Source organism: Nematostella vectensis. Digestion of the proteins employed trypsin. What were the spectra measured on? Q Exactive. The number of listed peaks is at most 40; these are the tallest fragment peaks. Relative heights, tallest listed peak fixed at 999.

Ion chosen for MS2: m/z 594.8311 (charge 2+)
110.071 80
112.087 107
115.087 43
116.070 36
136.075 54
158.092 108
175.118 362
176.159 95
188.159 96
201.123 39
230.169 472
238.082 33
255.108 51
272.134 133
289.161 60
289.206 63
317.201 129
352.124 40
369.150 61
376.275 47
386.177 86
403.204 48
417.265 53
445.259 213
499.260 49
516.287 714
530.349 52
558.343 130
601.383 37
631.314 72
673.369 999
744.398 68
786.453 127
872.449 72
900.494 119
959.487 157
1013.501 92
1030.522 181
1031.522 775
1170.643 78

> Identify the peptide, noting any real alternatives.
1. [+229.1629]-SQLDINNR (0.99)

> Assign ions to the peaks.
Imm-R-NH3 = 112.087, y1-NH3 = 158.092, y1 = 175.118, intact tag = 230.169, y2-NH3 = 272.134, y2 = 289.161, a1 = 289.206, b1 = 317.201, y3-NH3 = 386.177, y3 = 403.204, a2 = 417.265, b2 = 445.259, y4-NH3 = 499.260, y4 = 516.287, a3 = 530.349, b3 = 558.343, y5 = 631.314, b4 = 673.369, y6 = 744.398, b5 = 786.453, y7 = 872.449, b6 = 900.494

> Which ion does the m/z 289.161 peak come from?
The peak at m/z 289.161 comes from y2, that is, the last 2 residues (NR), charge 1+.